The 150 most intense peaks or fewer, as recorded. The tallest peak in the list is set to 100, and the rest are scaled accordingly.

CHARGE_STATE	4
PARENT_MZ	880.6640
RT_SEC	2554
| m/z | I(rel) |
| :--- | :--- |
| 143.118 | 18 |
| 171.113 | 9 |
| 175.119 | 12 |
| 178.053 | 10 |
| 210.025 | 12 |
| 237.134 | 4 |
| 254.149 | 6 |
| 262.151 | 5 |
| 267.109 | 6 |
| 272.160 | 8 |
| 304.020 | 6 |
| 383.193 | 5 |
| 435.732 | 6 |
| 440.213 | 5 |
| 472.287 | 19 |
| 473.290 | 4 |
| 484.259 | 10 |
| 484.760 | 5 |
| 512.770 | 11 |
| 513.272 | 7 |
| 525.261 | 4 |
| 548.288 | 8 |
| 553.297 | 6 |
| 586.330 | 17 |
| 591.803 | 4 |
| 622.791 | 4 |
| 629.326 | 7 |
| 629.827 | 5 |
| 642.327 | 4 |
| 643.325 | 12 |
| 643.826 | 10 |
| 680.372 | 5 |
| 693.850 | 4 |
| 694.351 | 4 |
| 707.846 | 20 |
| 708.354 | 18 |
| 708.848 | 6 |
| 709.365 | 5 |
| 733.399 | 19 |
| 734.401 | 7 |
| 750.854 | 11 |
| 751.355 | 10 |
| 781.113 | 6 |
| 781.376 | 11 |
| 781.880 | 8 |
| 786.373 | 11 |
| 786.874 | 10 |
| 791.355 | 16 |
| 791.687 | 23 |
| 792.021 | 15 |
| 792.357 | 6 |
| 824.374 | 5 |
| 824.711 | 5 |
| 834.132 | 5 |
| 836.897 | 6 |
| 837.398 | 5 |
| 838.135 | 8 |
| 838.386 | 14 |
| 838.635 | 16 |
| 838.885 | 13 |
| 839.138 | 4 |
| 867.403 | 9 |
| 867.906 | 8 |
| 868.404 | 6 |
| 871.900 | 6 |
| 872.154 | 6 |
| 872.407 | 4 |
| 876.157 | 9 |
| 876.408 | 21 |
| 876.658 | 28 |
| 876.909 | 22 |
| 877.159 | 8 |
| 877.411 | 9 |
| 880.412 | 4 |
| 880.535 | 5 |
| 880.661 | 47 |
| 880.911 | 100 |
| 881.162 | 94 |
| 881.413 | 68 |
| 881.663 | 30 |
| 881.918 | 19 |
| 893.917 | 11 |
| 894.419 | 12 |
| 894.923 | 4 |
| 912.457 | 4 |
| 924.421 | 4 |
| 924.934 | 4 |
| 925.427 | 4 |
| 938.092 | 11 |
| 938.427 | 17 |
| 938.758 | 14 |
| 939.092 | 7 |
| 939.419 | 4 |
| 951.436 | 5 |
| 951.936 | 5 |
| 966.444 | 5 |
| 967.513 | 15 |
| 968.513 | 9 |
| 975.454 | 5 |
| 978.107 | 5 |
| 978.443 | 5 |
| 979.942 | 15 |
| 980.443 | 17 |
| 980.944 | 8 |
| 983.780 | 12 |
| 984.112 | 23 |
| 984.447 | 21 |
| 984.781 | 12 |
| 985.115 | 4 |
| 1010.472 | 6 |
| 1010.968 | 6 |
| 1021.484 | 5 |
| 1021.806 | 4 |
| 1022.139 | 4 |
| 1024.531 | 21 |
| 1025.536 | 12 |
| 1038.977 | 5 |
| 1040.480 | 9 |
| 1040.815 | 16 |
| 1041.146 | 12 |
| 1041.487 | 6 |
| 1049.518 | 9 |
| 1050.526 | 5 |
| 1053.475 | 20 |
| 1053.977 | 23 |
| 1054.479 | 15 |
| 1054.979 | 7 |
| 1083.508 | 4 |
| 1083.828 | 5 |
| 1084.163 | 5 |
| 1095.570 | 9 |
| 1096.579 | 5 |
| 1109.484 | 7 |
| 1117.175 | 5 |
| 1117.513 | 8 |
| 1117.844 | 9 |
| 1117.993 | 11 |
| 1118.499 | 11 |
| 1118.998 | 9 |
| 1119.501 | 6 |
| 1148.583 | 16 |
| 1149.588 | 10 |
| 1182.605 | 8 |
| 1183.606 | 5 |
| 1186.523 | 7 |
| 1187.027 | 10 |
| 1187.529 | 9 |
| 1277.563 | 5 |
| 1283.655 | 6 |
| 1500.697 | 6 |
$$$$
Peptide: GLTEGLHGFHVHEFGDNTAGC[Carbamidomethyl]TSAGPHFNPLSR (high, 99%)
Chemical formula: C153H223N47O48S; Matched intensity: 85%; Backbone bonds with an ion: 28 of 32; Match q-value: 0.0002; Protein: Superoxide dismutase [Cu-Zn] (SOD1, P00441); Location: 38-70
Fragment matches:
880.911 parent 4+ 13C
881.162 parent 4+ 13C2
881.413 parent 4+ 13C3
880.661 parent 4+
876.658 parent-NH3 4+ 13C
791.687 y22 3+ 13C
1053.977 y20 2+ 13C
984.112 y27 3+ 13C
876.909 parent-NH3 4+ 13C2
984.447 y27 3+ 13C2
1024.531 y9
876.408 parent-NH3 4+
707.846 b13 2+
1053.475 y20 2+
733.399 y6
472.287 y4
143.118 a2
938.427 y26 3+ 13C
980.443 y19 2+ 13C
586.330 y5
1148.583 b11
791.355 y22 3+
1040.815 y29 3+ 13C
838.635 y31 4+ 13C2
1054.479 y20 2+ 13C2
792.021 y22 3+ 13C2
967.513 y8
979.942 y19 2+
838.386 y31 4+ 13C
938.758 y26 3+ 13C2
838.885 y31 4+ 13C3
175.119 y1
894.419 y17 2+ 13C
643.325 b12 2+
1041.146 y29 3+ 13C2
1025.536 y9 13C
984.781 y27 3+ 13C3
983.780 y27 3+
1118.499 y21 2+ 13C
893.917 y17 2+
781.376 b14 2+
938.092 y26 3+
786.373 y15 2+
512.770 y9 2+
1117.993 y21 2+
750.854 y14 2+
751.355 y14 2+ 13C
484.259 y8 2+
1149.588 b11 13C
1187.027 y22 2+ 13C
786.874 y15 2+ 13C
643.826 b12 2+ 13C
1118.998 y21 2+ 13C2
1095.570 y10
171.113 b2
1049.518 b10
1187.529 y22 2+ 13C2
876.157 parent-H2O 4+
968.513 y8 13C
1040.480 y29 3+
1117.844 y31 3+ 13C2
867.403 b16 2+
1182.605 y11
980.944 y19 2+ 13C2
1117.513 y31 3+ 13C
548.288 y10 2+
867.906 b16 2+ 13C
781.880 b14 2+ 13C
272.160 b3
838.135 y31 4+
877.159 parent-NH3 4+ 13C3
939.092 y26 3+ 13C3
1186.523 y22 2+
1054.979 y20 2+ 13C3
734.401 y6 13C
513.272 y9 2+ 13C
1109.484 y21-NH3 2+
1010.968 b19 2+ 13C
1041.487 y29 3+ 13C3
254.149 b3-H2O
1010.472 b19 2+
836.897 y16 2+
1283.655 y12
435.732 y7 2+
267.109 int HE
553.297 b6-H2O
1500.697 y14
868.404 b16 2+ 13C2
1119.501 y21 2+ 13C3
792.357 y22 3+ 13C3
440.213 b5-H2O
824.711 y23 3+ 13C
484.760 y8 2+ 13C
1038.977 b20 2+
1096.579 y10 13C
966.444 b18-NH3 2+
824.374 y23 3+
951.936 y18 2+ 13C
837.398 y16 2+ 13C
951.436 y18 2+
1183.606 y11 13C
1050.526 b10 13C
1117.175 y31 3+
262.151 y2
237.134 int HV
642.327 y12 2+
894.923 y17 2+ 13C2
912.457 b9
525.261 b10 2+
924.421 b17 2+
473.290 y4 13C
591.803 y11 2+

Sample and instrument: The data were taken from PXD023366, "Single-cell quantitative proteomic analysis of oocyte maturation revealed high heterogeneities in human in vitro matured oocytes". The sample is from Homo sapiens. Sample details: material: oocyte (single cell); time: metaphase II; treatment: in vivo maturation. Digestion was done with trypsin. Precursors were fragmented using HCD; instrument: Q Exactive HF.